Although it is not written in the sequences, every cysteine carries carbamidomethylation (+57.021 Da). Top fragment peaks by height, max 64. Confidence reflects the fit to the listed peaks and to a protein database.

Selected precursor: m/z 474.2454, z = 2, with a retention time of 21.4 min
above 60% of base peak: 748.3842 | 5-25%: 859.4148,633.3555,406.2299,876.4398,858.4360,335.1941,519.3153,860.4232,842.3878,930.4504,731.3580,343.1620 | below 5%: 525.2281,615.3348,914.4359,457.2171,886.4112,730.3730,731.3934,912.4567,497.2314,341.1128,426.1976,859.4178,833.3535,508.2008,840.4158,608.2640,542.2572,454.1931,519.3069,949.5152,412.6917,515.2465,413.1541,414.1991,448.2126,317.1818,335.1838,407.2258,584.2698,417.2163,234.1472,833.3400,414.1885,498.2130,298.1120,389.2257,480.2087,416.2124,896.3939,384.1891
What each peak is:
y2	234.15
y3	335.19
y4	406.23
y5	519.32
y6	633.36
y6^2	317.18
y7	748.38
y8	876.44
b5	542.26
y7-18	730.37
y7-17	731.36
y8-18	858.44
y8-17	859.41
b5-17	525.23
int. DNL	343.16
int. DNLA	414.20
y8-17+i	860.42
Peptide matches: {"AQDNLATSK": 0.99}
Theoretical neutral mass: 946.4720 Da | Matched intensity: 73% | Cleavages seen: 7 of 8 | Precursor neutral mass: 946.476 Da | Order not fixed by the main ion series: S8-K9

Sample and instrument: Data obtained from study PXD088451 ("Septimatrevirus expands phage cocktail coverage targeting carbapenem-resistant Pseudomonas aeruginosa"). Septimatrevirus and Pbunavirus phages were isolated and characterized for host range against carbapenem-resistant Pseudomonas aeruginosa, cytotoxicity and cocktail stability. Proteomics was used to characterize a purified phage preparation (virion proteins); a single run is deposited. Proteolysis: trypsin. MS/MS acquired on timsTOF HT.